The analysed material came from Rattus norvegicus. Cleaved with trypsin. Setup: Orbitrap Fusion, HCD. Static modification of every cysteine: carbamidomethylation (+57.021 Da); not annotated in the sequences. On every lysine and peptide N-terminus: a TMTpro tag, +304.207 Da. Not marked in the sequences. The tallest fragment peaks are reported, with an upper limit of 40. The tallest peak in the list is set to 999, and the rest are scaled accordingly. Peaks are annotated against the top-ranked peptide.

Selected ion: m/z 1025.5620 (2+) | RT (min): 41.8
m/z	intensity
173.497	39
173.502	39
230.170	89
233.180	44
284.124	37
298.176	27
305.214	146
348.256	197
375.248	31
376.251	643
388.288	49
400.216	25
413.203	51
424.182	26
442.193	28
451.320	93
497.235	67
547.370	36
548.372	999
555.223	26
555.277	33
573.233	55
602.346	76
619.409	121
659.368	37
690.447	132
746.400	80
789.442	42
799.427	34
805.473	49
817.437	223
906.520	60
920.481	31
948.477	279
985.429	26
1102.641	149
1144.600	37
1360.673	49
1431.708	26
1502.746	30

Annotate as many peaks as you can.
451.32: y1+ +K, 548.37: y2+ +P, 619.41: y3+ +A, 690.45: y4+ +A, 805.47: y5+ +D, 906.52: y6+ +T, 1102.64: y8+ +PV, 376.25: b1+ +A, 602.35: b3+ +PE, 659.37: b4+ +G, 746.40: b5+ +S, 817.44: b6+ +A, 948.48: b7+ +M, 1144.60: b9+ +PV, 1360.67: b11+ +TD, 1431.71: b12+ +A, 1502.75: b13+ +A, 799.43: b6-H2O+, 348.26: a1+, 789.44: a6+, 920.48: a7+, 284.12: internal PEG, 298.18: internal PVT, 413.20: internal PVTD, 442.19: internal PEGSA, 555.28: internal PVTDAA, 573.23: internal PEGSAM, 305.21: tag ion

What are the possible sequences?
APEGSAMPVTDAAPK
Posterior probability: 99%

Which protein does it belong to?
Septin-9 (Septin9, Q9QZR6), residues 155 to 169 (shared; other genes: 1).